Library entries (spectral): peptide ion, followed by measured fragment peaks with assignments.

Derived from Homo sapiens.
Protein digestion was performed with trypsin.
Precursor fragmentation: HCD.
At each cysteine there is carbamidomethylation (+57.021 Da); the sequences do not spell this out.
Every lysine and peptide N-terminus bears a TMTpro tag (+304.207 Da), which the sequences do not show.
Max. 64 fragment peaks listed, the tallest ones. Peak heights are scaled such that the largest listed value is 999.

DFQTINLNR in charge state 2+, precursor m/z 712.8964
(110.071 334)
(111.729 47)
(112.087 97) <Imm-R-NH3>
(120.081 63) <Imm-F>
(136.076 69)
(158.092 99) <y_1-NH3>
(175.119 519) <y_1>
(200.139 54)
(228.134 91)
(230.172 191)
(233.181 59)
(255.109 60)
(272.135 168) <y_2-NH3>
(289.162 77) <y_2>
(305.216 139) <whole tag>
(329.183 52) <TIN internal>
(388.290 51)
(389.709 68)
(402.246 90) <y_3>
(418.301 50)
(420.242 264) <b_1>
(433.276 53)
(451.322 264)
(499.262 123) <y_4-NH3>
(516.289 109) <y_4>
(560.293 51)
(567.310 108) <b_2>
(629.372 89) <y_5>
(661.388 55)
(675.436 59)
(695.370 213) <b_3>
(696.379 365)
(704.383 61) <p-NH3++>
(730.421 102) <y_6>
(752.384 48)
(778.408 122) <b_4-H2O>
(796.417 271) <b_4>
(858.484 76) <y_7>
(891.489 63) <b_5-H2O>
(909.500 90) <b_5>
(961.523 54)
(988.518 88) <y_8-NH3>
(1005.547 999) <y_8>
(1023.544 109) <b_6>
(1103.542 62)
(1107.566 52)
(1120.568 82)
(1192.613 47)
(1195.613 93)
(1220.633 59)
(1245.617 60)
(1246.618 159)
(1247.619 180)
(1250.632 159)
(1251.632 162)
(1252.636 180)
(1262.647 213)
(1263.642 621)
(1264.643 860)
(1267.654 590)
(1268.657 753)
(1269.661 905)
(1295.646 54)
(1297.658 66)
Confidence: near certain

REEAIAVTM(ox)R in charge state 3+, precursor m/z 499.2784
(110.071 74)
(112.087 91) <Imm-R-NH3>
(158.092 62) <y_1-NH3>
(175.119 250) <y_1>
(188.151 53)
(209.095 41)
(227.754 73)
(232.108 55)
(232.141 104)
(241.129 42)
(244.108 42)
(281.685 59)
(305.217 42) <whole tag>
(338.187 41)
(346.207 41)
(360.204 110) <b_3++>
(381.726 50)
(388.290 43)
(395.724 77) <b_4++>
(438.267 177)
(451.321 196)
(452.267 52) <b_5++>
(458.270 87) <y_4-CH4SO>
(463.271 40)
(475.283 42)
(477.946 999) <p-CH4SO+++>
(487.783 224) <b_6++>
(508.342 289)
(516.310 55)
(523.320 60)
(529.308 178) <y_5-CH4SO>
(537.318 208) <b_7++>
(544.326 57)
(573.332 56) <b_2-NH3>
(573.844 40)
(578.836 52) <b_8-H2O++>
(579.380 41)
(587.840 44) <b_8++>
(588.344 51) <b_8++ M+1>
(603.319 134)
(609.391 145)
(627.335 50)
(627.836 61)
(630.345 45)
(635.347 127)
(635.846 295)
(636.347 295)
(638.353 273)
(642.390 72) <y_6-CH4SO>
(650.347 45)
(651.847 44)
(667.851 76)
(668.344 88)
(670.854 47)
(702.376 101) <b_3-NH3>
(713.431 80) <y_7-CH4SO>
(731.384 56)
(773.411 88) <b_4-NH3>
(788.401 167)
(971.523 55)
(974.556 52) <b_6>
(975.547 47)
(1183.581 40)
(1186.583 41)
Confidence: near certain

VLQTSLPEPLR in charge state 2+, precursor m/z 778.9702
(110.071 39)
(120.081 30)
(155.090 34)
(155.201 45)
(158.092 51) <y_1-NH3>
(175.119 301) <y_1>
(183.149 50) <LP-CO internal>
(199.107 26) <PE-CO internal>
(211.144 49) <LP internal>
(227.102 57) <PE internal>
(230.171 50)
(233.180 54)
(303.177 76)
(305.215 114) <whole tag>
(325.222 30)
(368.229 199) <y_3-NH3>
(376.289 135) <a_1>
(385.255 335) <y_3>
(404.283 265) <b_1>
(451.321 40)
(512.245 34)
(517.367 118) <b_2>
(529.271 30)
(567.311 55)
(594.322 86) <y_5-NH3>
(611.349 123) <y_5>
(616.300 31)
(645.426 87) <b_3>
(698.349 47)
(724.433 55) <y_6>
(746.473 48) <b_4>
(770.462 31) <p-NH3++>
(811.456 94) <y_7>
(815.494 70) <b_5-H2O>
(833.505 123) <b_5>
(912.513 107) <y_8>
(928.578 70) <b_6-H2O>
(942.473 28)
(946.590 94) <b_6>
(991.467 177)
(1040.570 110) <y_9>
(1106.491 40)
(1153.654 271) <y_10>
(1172.686 52) <b_8>
(1252.723 51) <b_9-NH3>
(1324.758 71)
(1327.768 35)
(1352.771 35)
(1377.785 38)
(1378.776 104)
(1379.602 41)
(1382.798 31)
(1384.804 28)
(1394.796 210)
(1395.797 724)
(1396.798 999)
(1397.624 99)
(1400.635 55)
(1401.815 216)
(1402.642 67)
(1402.815 223)
(1423.792 29)
(1424.795 41)
(1425.802 42)
Confidence: near certain

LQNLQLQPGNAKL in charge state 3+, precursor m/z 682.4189
(110.071 152)
(120.081 79)
(136.076 116)
(155.082 78) <PG internal>
(175.119 50)
(197.128 44)
(200.140 40)
(213.087 30)
(214.155 34) <LQ-CO internal>
(225.123 39)
(226.082 39)
(230.171 87)
(242.150 122) <LQ internal>
(243.109 38) <QN internal>
(269.124 105) <PGN internal>
(273.683 103)
(294.145 50)
(305.216 168) <whole tag>
(323.227 28)
(330.705 131)
(339.166 28)
(340.162 55) <PGNA internal>
(364.737 30)
(378.223 35)
(386.737 61)
(387.249 101)
(388.290 143)
(390.305 51) <a_1>
(418.300 358) <b_1>
(435.327 30)
(451.194 33)
(451.321 98)
(452.284 129) <y_6++>
(458.609 28)
(507.308 43)
(546.358 347) <b_2>
(564.405 210) <y_2>
(618.880 110)
(632.406 59) <a_3>
(635.443 114) <y_3>
(643.375 29) <b_3-NH3>
(659.396 29)
(660.401 999) <b_3>
(675.410 39) <GNAK internal>
(687.408 45)
(733.382 35)
(733.884 42)
(744.476 30)
(745.491 94) <a_4>
(749.488 78) <y_4>
(772.466 110) <PGNAK internal>
(773.484 441) <b_4>
(790.513 59)
(806.506 120) <y_5>
(817.477 29)
(873.548 60) <a_5>
(884.517 38) <b_5-NH3>
(886.536 35) <y_6-NH3>
(901.543 400) <b_5>
(903.559 594) <y_6>
(1014.622 127) <b_6>
(1142.684 41) <b_7>
(1208.584 31)
(1210.620 38)
Confidence: near certain

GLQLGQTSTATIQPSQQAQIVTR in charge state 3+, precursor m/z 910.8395
(125.292 45)
(125.404 40)
(171.076 76)
(173.092 45) <TA internal>
(175.119 116) <y_1>
(186.087 62) <GQ internal>
(187.144 85)
(242.149 38) <LQ internal>
(256.129 73)
(269.124 39)
(276.166 92) <y_2>
(299.171 60) <QLG internal>
(302.194 97)
(313.150 42) <QPS internal>
(343.161 55)
(358.735 125)
(362.237 51) <b_1>
(375.234 117) <y_3>
(387.246 123)
(441.209 60) <QPSQ internal>
(451.275 48)
(475.321 148) <b_2>
(488.318 71) <y_4>
(492.793 90)
(501.799 303)
(512.246 41) <PSQQA internal>
(527.305 56)
(536.309 56)
(564.312 38) <y_10++>
(564.813 42) <y_10++ M+1>
(568.822 48)
(577.828 58)
(603.379 644) <b_3>
(616.376 71) <y_5>
(619.334 75) <y_11-H2O++>
(619.835 77) <y_11-H2O++ M+1>
(623.278 41)
(640.302 61) <PSQQAQ internal>
(687.412 110) <y_6>
(688.471 38) <a_4>
(716.463 420) <b_4>
(773.484 287) <b_5>
(790.511 45)
(815.471 102) <y_7>
(873.548 46) <a_6>
(901.542 324) <b_6>
(943.528 45) <y_8>
(1002.590 135) <b_7>
(1030.561 107) <y_9>
(1089.621 67) <b_8>
(1110.597 50) <y_10-NH3>
(1127.613 999) <y_10>
(1237.661 48) <y_11-H2O>
(1238.650 132) <y_11-NH3>
(1255.672 306) <y_11>
(1256.674 348) <y_11 M+1>
(1344.744 76) <b_11-H2O>
(1345.746 76) <b_11-H2O M+1>
(1363.756 39)
(1368.756 79) <y_12>
(1369.760 99) <y_12 M+1>
(1469.803 81) <y_13>
(1470.805 108) <y_13 M+1>
(1541.841 50)
Confidence: near certain